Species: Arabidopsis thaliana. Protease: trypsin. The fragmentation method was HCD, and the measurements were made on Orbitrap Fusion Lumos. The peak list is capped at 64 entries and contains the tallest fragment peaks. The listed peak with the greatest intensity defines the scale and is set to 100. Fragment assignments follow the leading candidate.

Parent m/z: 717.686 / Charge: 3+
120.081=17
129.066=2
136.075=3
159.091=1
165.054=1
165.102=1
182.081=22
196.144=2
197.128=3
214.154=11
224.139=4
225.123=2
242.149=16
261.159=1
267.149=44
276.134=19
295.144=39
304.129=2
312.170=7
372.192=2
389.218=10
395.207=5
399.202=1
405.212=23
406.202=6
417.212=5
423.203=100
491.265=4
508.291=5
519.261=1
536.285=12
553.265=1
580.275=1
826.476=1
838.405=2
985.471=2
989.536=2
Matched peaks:
826.476  y(7)
989.536  y(8)
120.081  imm F
136.075  imm Y
159.091  imm W
ID: SGAWDDNGVFIYTTLNHIK
Match confidence: toss-up, 60%
Close rivals: another sequence or form - toss-up, 40%
Observed mass: 2150.036 Da